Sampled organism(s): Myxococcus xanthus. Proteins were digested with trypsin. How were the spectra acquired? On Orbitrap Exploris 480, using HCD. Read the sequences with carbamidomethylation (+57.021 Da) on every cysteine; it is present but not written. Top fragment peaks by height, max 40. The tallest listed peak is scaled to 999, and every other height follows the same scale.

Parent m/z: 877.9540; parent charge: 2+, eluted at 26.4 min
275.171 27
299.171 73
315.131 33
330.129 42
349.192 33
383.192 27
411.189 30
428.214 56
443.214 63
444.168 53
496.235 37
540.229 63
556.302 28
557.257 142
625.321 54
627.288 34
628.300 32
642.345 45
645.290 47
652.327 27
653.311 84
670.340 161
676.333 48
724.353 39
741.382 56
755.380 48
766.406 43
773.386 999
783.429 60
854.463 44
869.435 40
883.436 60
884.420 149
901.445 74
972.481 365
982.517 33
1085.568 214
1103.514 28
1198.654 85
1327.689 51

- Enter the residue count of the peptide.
  Number of residues: 16.

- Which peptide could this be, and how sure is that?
  1) LNAEELIAQPPTEAMK	very high

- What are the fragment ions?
  349.192 -> y3, 676.333 -> y6, 773.386 -> y7, 901.445 -> y8, 972.481 -> y9, 1085.568 -> y10, 1198.654 -> y11, 1327.689 -> y12, 299.171 -> b3, 428.214 -> b4, 557.257 -> b5, 670.340 -> b6, 783.429 -> b7, 854.463 -> b8, 982.517 -> b9, 755.380 -> y7-H2O, 883.436 -> y8-H2O, 884.420 -> y8-NH3, 411.189 -> b4-NH3, 540.229 -> b5-NH3, 652.327 -> b6-H2O, 653.311 -> b6-NH3, 766.406 -> b7-NH3, 642.345 -> a6, 869.435 -> p-NH3^2, 315.131 -> NAE internal, 330.129 -> AEE internal, 443.214 -> AEEL internal